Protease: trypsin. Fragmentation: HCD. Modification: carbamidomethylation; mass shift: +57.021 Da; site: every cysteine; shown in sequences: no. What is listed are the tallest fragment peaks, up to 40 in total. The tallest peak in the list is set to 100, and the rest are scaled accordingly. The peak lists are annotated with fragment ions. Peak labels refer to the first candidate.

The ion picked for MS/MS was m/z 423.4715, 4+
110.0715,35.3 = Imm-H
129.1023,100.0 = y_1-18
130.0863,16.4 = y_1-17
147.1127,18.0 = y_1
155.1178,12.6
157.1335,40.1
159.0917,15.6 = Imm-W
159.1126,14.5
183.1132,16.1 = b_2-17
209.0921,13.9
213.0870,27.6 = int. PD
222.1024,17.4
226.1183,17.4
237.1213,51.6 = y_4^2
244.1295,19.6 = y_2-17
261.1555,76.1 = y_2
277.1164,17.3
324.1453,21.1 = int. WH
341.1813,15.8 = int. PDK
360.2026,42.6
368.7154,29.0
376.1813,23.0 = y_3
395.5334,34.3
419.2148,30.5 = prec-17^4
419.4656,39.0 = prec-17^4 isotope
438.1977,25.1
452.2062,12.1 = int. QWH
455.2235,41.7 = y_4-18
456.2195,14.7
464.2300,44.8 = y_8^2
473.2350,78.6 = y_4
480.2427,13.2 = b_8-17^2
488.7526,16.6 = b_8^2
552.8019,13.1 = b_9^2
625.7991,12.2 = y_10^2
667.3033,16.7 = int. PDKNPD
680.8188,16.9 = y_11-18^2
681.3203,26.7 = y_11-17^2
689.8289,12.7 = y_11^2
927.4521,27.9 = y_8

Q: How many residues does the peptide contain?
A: Peptide length = 14 residues.

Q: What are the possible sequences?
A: KALQWHPDKNPDNK
Assignment confidence: confident
Other candidates: none

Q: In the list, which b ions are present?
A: b8 and b9.